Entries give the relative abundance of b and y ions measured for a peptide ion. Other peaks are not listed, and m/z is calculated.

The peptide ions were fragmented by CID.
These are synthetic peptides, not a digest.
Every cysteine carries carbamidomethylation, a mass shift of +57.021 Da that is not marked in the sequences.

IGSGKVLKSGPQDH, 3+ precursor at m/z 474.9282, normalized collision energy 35
136.055 : 1 "y2(2+)"; 156.077 : 85 "y1"; 171.113 : 49 "b2"; 248.611 : 81 "y4(2+)"; 258.145 : 14 "b3"; 271.104 : 23 "y2"
271.668 : 3 "b6(2+)"; 277.122 : 8 "y5(2+)"; 315.166 : 3 "b4"; 320.638 : 89 "y6(2+)"; 328.211 : 1 "b7(2+)"; 384.685 : 37 "y7(2+)"
392.258 : 37 "b8(2+)"; 399.162 : 10 "y3"; 435.774 : 88 "b9(2+)"; 441.227 : 30 "y8(2+)"; 443.261 : 18 "b5"; 464.285 : 52 "b10(2+)"
490.762 : 50 "y9(2+)"; 496.215 : 94 "y4"; 542.330 : 64 "b6"; 553.237 : 121 "y5"; 576.840 : 16 "b12(2+)"; 583.320 : 94 "y11(2+)"
626.836 : 590 "y12(2+)"; 634.354 : 208 "b13(2+)"; 640.269 : 287 "y6"; 655.347 : 999 "y13(2+)"; 655.414 : 999 "b7"; 768.363 : 33 "y7"
783.509 : 89 "b8"; 870.541 : 5 "b9"; 881.448 : 20 "y8"; 927.562 : 2 "b10"; 980.516 : 21 "y9"; 1152.674 : 1 "b12"

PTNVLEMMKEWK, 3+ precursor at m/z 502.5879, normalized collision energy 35
147.113 : 18 "y1"; 167.100 : 1 "y2(2+)"; 199.108 : 70 "b2"; 313.151 : 51 "b3"; 333.192 : 474 "y2"; 361.189 : 38 "y5(2+)"
412.219 : 135 "b4"; 426.709 : 140 "y6(2+)"; 462.235 : 64 "y3"; 491.230 : 112 "y7(2+)"; 522.764 : 16 "b9(2+)"; 525.303 : 51 "b5"
547.772 : 135 "y8(2+)"; 587.286 : 521 "b10(2+)"; 590.330 : 104 "y4"; 597.307 : 130 "y9(2+)"; 654.328 : 999 "y10(2+)"; 654.346 : 999 "b6"
680.325 : 64 "b11(2+)"; 704.852 : 885 "y11(2+)"; 721.370 : 85 "y5"; 785.386 : 56 "b7"; 852.411 : 74 "y6"; 916.427 : 39 "b8"
981.453 : 41 "y7"; 1044.522 : 17 "b9"; 1094.537 : 33 "y8"; 1173.564 : 17 "b10"; 1193.606 : 3 "y9"

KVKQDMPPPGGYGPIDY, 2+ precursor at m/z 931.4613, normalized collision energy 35
297.108 : 11 "y2"; 356.266 : 15 "b3"; 410.192 : 5 "y3"; 462.752 : 8 "b8(2+)"; 484.324 : 23 "b4"; 507.245 : 54 "y4"
511.279 : 6 "b9(2+)"; 564.266 : 61 "y5"; 568.300 : 4 "b11(2+)"; 599.351 : 115 "b5"; 678.342 : 23 "b13(2+)"; 726.869 : 41 "b14(2+)"
727.330 : 47 "y6"; 730.392 : 550 "b6"; 783.411 : 363 "b15(2+)"; 784.351 : 88 "y7"; 817.880 : 25 "y15(2+)"; 827.444 : 143 "b7"
840.924 : 999 "b16(2+)"; 841.373 : 999 "y8"; 867.414 : 65 "y16(2+)"; 924.497 : 30 "b8"; 938.425 : 57 "y9"; 1021.550 : 37 "b9"
1035.478 : 239 "y10"; 1078.571 : 55 "b10"; 1132.531 : 871 "y11"; 1135.593 : 55 "b11"; 1263.571 : 215 "y12"; 1298.656 : 165 "b12"
1355.678 : 95 "b13"; 1378.598 : 9 "y13"; 1452.730 : 2 "b14"; 1506.657 : 17 "y14"; 1634.752 : 24 "y15"; 1680.841 : 1 "b16"
1733.820 : 16 "y16"

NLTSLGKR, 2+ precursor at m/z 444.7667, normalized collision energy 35
175.119 : 44 "y1"; 228.134 : 245 "b2"; 237.163 : 8 "y4(2+)"; 303.214 : 26 "y2"; 329.182 : 68 "b3"; 331.203 : 197 "y6(2+)"
360.235 : 158 "y3"; 387.745 : 176 "y7(2+)"; 416.214 : 88 "b4"; 473.319 : 88 "y4"; 529.298 : 15 "b5"; 560.352 : 377 "y5"
586.320 : 15 "b6"; 661.399 : 999 "y6"; 714.414 : 11 "b7"; 774.483 : 8 "y7"

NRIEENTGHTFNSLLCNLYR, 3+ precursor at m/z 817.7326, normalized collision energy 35
257.143 : 4 "b4(2+)"; 271.151 : 45 "b2"; 283.158 : 4 "y4(2+)"; 338.182 : 131 "y2"; 363.174 : 42 "y5(2+)"; 384.235 : 68 "b3"
451.266 : 80 "y3"; 476.258 : 52 "y7(2+)"; 513.278 : 292 "b4"; 526.249 : 723 "b9(2+)"; 565.309 : 331 "y4"; 576.773 : 913 "b10(2+)"
576.795 : 913 "y9(2+)"; 642.321 : 401 "b5"; 650.307 : 222 "b11(2+)"; 650.329 : 222 "y10(2+)"; 700.853 : 63 "y11(2+)"; 707.329 : 702 "b12(2+)"
725.340 : 900 "y5"; 750.845 : 451 "b13(2+)"; 756.363 : 200 "b6"; 769.383 : 306 "y12(2+)"; 797.893 : 620 "y13(2+)"; 838.424 : 999 "y6"
848.417 : 90 "y14(2+)"; 857.411 : 212 "b7"; 863.929 : 463 "b15(2+)"; 905.439 : 149 "y15(2+)"; 914.433 : 792 "b8"; 943.944 : 167 "b16(2+)"
951.508 : 540 "y7"; 1000.966 : 202 "b17(2+)"; 1034.481 : 113 "y17(2+)"; 1038.540 : 704 "y8"; 1051.492 : 377 "b9"; 1057.508 : 146 "b18(2+)"
1091.023 : 62 "y18(2+)"; 1152.539 : 865 "b10"; 1152.583 : 865 "y9"; 1169.074 : 31 "y19(2+)"; 1299.608 : 705 "b11"; 1299.651 : 705 "y10"
1400.699 : 391 "y11"; 1413.651 : 14 "b12"; 1537.758 : 8 "y12"; 1613.767 : 16 "b14"

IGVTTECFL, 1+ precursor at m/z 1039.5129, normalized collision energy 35
371.229 : 52 "b4"; 439.201 : 260 "y3"; 472.277 : 41 "b5"; 568.244 : 112 "y4"; 601.319 : 324 "b6"; 669.291 : 254 "y5"
761.350 : 539 "b7"; 770.339 : 403 "y6"; 869.407 : 150 "y7"; 908.418 : 999 "b8"; 926.429 : 178 "y8"

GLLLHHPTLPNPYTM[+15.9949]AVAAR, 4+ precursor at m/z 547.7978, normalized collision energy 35
159.100 : 6 "y3(2+)"; 171.113 : 26 "b2"; 175.119 : 72 "y1"; 208.634 : 15 "y4(2+)"; 224.471 : 3 "b6(3+)"; 244.153 : 22 "y5(2+)"
246.156 : 58 "y2"; 284.197 : 92 "b3"; 290.505 : 12 "b8(3+)"; 317.193 : 281 "y3"; 317.671 : 281 "y6(2+)"; 328.199 : 18 "b9(3+)"
336.203 : 32 "b6(2+)"; 360.550 : 33 "b10(3+)"; 368.195 : 231 "y7(2+)"; 397.281 : 51 "b4"; 398.565 : 13 "b11(3+)"; 416.262 : 279 "y4"
435.253 : 127 "b8(2+)"; 485.270 : 231 "b13(3+)"; 487.299 : 364 "y5"; 498.253 : 226 "y9(2+)"; 534.340 : 143 "b5"; 540.322 : 104 "b10(2+)"
555.274 : 13 "y10(2+)"; 591.643 : 381 "b16(3+)"; 597.343 : 999 "b11(2+)"; 624.666 : 210 "b17(3+)"; 634.334 : 195 "y6"; 635.665 : 95 "y17(3+)"
645.870 : 112 "b12(2+)"; 648.345 : 146 "b18(3+)"; 660.342 : 22 "y12(2+)"; 671.399 : 148 "b6"; 673.359 : 58 "y18(3+)"; 711.054 : 13 "y19(3+)"
727.401 : 505 "b13(2+)"; 735.382 : 425 "y7"; 759.393 : 21 "y14(2+)"; 777.925 : 209 "b14(2+)"; 827.922 : 10 "y15(2+)"; 851.443 : 117 "b15(2+)"
869.499 : 19 "b8"; 886.961 : 109 "b16(2+)"; 896.452 : 18 "y16(2+)"; 898.445 : 11 "y8"; 936.495 : 15 "b17(2+)"; 972.014 : 11 "b18(2+)"
982.583 : 20 "b9"; 995.498 : 51 "y9"; 1007.533 : 5 "b19(2+)"; 1009.536 : 5 "y18(2+)"; 1079.636 : 2 "b10"; 1109.541 : 1 "y10"
1193.679 : 2 "b11"

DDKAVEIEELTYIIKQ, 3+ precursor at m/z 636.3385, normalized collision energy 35
231.061 : 3 "b2"; 251.173 : 3 "y4(2+)"; 265.134 : 2 "b5(2+)"; 275.171 : 44 "y2"; 359.156 : 7 "b3"; 383.229 : 8 "y6(2+)"
386.198 : 2 "b7(2+)"; 388.255 : 25 "y3"; 430.193 : 9 "b4"; 450.719 : 6 "b8(2+)"; 501.340 : 44 "y4"; 504.292 : 11 "y8(2+)"
515.240 : 17 "b9(2+)"; 529.262 : 22 "b5"; 571.782 : 27 "b10(2+)"; 622.306 : 72 "b11(2+)"; 658.304 : 24 "b6"; 664.403 : 34 "y5"
689.877 : 13 "y11(2+)"; 703.838 : 37 "b12(2+)"; 739.411 : 15 "y12(2+)"; 760.380 : 171 "b13(2+)"; 765.451 : 77 "y6"; 771.388 : 36 "b7"
774.930 : 28 "y13(2+)"; 816.922 : 331 "b14(2+)"; 838.977 : 20 "y14(2+)"; 878.535 : 7 "y7"; 880.969 : 999 "b15(2+)"; 896.491 : 22 "y15(2+)"
900.431 : 11 "b8"; 1007.577 : 3 "y8"; 1029.474 : 19 "b9"; 1136.620 : 1 "y9"; 1142.558 : 11 "b10"; 1243.605 : 6 "b11"
1249.704 : 1 "y10"; 1406.669 : 8 "b12"; 1519.753 : 17 "b13"; 1632.837 : 35 "b14"

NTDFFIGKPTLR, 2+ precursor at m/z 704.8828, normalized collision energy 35
216.098 : 58 "b2"; 288.203 : 8 "y2"; 331.125 : 83 "b3"; 336.214 : 2 "y6(2+)"; 389.251 : 14 "y3"; 392.756 : 24 "y7(2+)"
462.235 : 9 "b8(2+)"; 466.290 : 35 "y8(2+)"; 478.193 : 91 "b4"; 486.303 : 618 "y4"; 539.824 : 411 "y9(2+)"; 561.285 : 6 "b10(2+)"
597.338 : 202 "y10(2+)"; 614.398 : 161 "y5"; 625.262 : 191 "b5"; 647.861 : 114 "y11(2+)"; 671.420 : 999 "y6"; 738.346 : 134 "b6"
784.504 : 479 "y7"; 795.367 : 39 "b7"; 923.462 : 35 "b8"; 931.572 : 384 "y8"; 1020.515 : 8 "b9"; 1078.641 : 131 "y9"
1121.563 : 6 "b10"; 1193.668 : 94 "y10"; 1234.647 : 43 "b11"; 1294.715 : 3 "y11"

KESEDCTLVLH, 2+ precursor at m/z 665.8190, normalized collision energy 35
258.145 : 22 "b2"; 269.161 : 206 "y2"; 345.177 : 9 "b3"; 368.229 : 76 "y3"; 371.699 : 2 "y6(2+)"; 375.142 : 2 "b6(2+)"
425.666 : 5 "b7(2+)"; 429.213 : 1 "y7(2+)"; 474.219 : 42 "b4"; 481.313 : 38 "y4"; 482.208 : 9 "b8(2+)"; 493.734 : 4 "y8(2+)"
531.742 : 21 "b9(2+)"; 537.250 : 2 "y9(2+)"; 582.361 : 39 "y5"; 588.284 : 21 "b10(2+)"; 589.246 : 173 "b5"; 601.772 : 11 "y10(2+)"
742.392 : 199 "y6"; 749.277 : 19 "b6"; 850.325 : 37 "b7"; 857.419 : 95 "y7"; 963.409 : 169 "b8"; 986.461 : 44 "y8"
1062.477 : 513 "b9"; 1073.493 : 302 "y9"; 1175.561 : 999 "b10"; 1202.536 : 251 "y10"

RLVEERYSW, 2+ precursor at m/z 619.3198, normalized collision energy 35
205.097 : 89 "y1"; 270.192 : 47 "b2"; 292.129 : 161 "y2"; 306.150 : 3 "y4(2+)"; 314.177 : 4 "b5(2+)"; 369.261 : 122 "b3"
370.672 : 26 "y5(2+)"; 392.227 : 545 "b6(2+)"; 435.193 : 12 "y6(2+)"; 455.193 : 26 "y3"; 473.759 : 169 "b7(2+)"; 498.303 : 972 "b4"
517.275 : 323 "b8(2+)"; 541.269 : 12 "y8(2+)"; 611.294 : 675 "y4"; 627.346 : 260 "b5"; 740.336 : 999 "y5"; 783.447 : 43 "b6"
869.379 : 101 "y6"; 946.510 : 8 "b7"; 968.447 : 225 "y7"; 1033.542 : 8 "b8"; 1081.531 : 255 "y8"

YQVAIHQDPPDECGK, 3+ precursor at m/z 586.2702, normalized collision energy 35
204.134 : 4 "y2"; 247.107 : 6 "y4(2+)"; 292.129 : 192 "b2"; 353.147 : 8 "y6(2+)"; 364.165 : 13 "y3"; 391.198 : 47 "b3"
401.674 : 185 "y7(2+)"; 420.722 : 34 "b7(2+)"; 459.187 : 26 "y8(2+)"; 462.235 : 34 "b4"; 478.235 : 154 "b8(2+)"; 493.208 : 61 "y4"
523.216 : 67 "y9(2+)"; 526.762 : 73 "b9(2+)"; 575.288 : 398 "b10(2+)"; 575.319 : 398 "b5"; 591.746 : 6 "y10(2+)"; 608.234 : 15 "y5"
632.801 : 11 "b11(2+)"; 648.288 : 77 "y11(2+)"; 683.806 : 248 "y12(2+)"; 697.323 : 17 "b12(2+)"; 705.287 : 50 "y6"; 712.378 : 24 "b6"
733.341 : 999 "y13(2+)"; 777.338 : 12 "b13(2+)"; 797.370 : 39 "y14(2+)"; 802.340 : 242 "y7"; 840.436 : 10 "b7"; 917.367 : 15 "y8"
955.463 : 78 "b8"; 1045.426 : 7 "y9"; 1052.516 : 1 "b9"; 1264.596 : 1 "b11"

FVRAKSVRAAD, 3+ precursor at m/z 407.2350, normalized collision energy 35
134.045 : 141 "y1"; 202.126 : 14 "b3(2+)"; 205.082 : 49 "y2"; 237.645 : 2 "b4(2+)"; 247.144 : 168 "b2"; 266.148 : 10 "y5(2+)"
276.119 : 32 "y3"; 301.692 : 730 "b5(2+)"; 309.664 : 290 "y6(2+)"; 345.208 : 439 "b6(2+)"; 373.711 : 21 "y7(2+)"; 394.742 : 73 "b7(2+)"
403.245 : 3 "b3"; 432.220 : 408 "y4"; 472.793 : 151 "b8(2+)"; 474.282 : 128 "b4"; 487.281 : 955 "y9(2+)"; 508.312 : 101 "b9(2+)"
531.289 : 433 "y5"; 536.815 : 815 "y10(2+)"; 543.830 : 999 "b10(2+)"; 602.377 : 922 "b5"; 618.321 : 979 "y6"; 689.409 : 6 "b6"
746.416 : 1 "y7"; 788.478 : 2 "b7"

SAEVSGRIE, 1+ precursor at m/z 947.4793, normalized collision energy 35
288.119 : 47 "b3"; 387.187 : 69 "b4"; 417.246 : 7 "y3"; 474.219 : 90 "b5"; 474.267 : 90 "y4"; 531.241 : 15 "b6"
561.299 : 68 "y5"; 660.367 : 659 "y6"; 687.342 : 999 "b7"; 789.410 : 45 "y7"; 800.426 : 340 "b8"; 860.447 : 25 "y8"